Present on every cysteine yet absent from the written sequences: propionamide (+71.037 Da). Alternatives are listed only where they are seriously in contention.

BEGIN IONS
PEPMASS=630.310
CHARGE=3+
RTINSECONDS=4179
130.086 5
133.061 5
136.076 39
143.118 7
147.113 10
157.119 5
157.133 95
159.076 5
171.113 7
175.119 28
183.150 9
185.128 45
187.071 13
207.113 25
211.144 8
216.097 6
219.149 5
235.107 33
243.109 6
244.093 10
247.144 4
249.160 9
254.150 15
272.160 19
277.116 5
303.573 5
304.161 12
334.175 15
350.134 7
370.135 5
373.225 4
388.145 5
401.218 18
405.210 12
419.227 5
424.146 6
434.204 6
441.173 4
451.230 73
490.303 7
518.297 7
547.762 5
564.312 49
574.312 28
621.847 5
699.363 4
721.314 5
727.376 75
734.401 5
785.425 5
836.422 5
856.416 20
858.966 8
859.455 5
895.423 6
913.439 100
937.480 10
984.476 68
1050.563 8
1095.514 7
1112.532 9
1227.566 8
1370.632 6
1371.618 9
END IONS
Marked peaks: [(136.08, "imm. Y"), (157.13, "a2+"), (159.08, "internal GE-CO"), (175.12, "y1+"), (185.13, "b2+"), (187.07, "internal GE"), (207.11, "internal SF-CO"), (216.10, "internal N[Deamidated]Q-CO"), (219.15, "internal FV-CO"), (235.11, "internal SF"), (244.09, "internal N[Deamidated]Q"), (247.14, "internal FV"), (254.15, "b3-H2O+"), (272.16, "b3+"), (277.12, "internal FE"), (304.16, "y2+"), (334.18, "internal SFV"), (350.13, "internal GEY"), (388.15, "internal GSN[Deamidated]Q"), (401.22, "b4-H2O+"), (419.23, "b4+"), (434.20, "y3-NH3+"), (451.23, "y3+"), (490.30, "a5+"), (518.30, "b5+"), (547.76, "y9-H2O++"), (564.31, "y4+"), (727.38, "y5+"), (856.42, "y6+"), (895.42, "y7-H2O+"), (913.44, "y7+"), (984.48, "y8+"), (1095.51, "y9-NH3+"), (1112.53, "y9+"), (1227.57, "y10+"), (1371.62, "y12+")]
Candidate: AISFVGSN[Deamidated]QAGEYIFER, probability 0.60 / AISFVGSNQAGEYIFER via the M+1 peak, probability 0.35
Deamidation and a 13C precursor both add about 1 Da.
Species: Bos taurus

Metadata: The sample was prepared from Bos taurus. Proteins were cut into peptides with trypsin. Analysis was carried out on Q Exactive HF.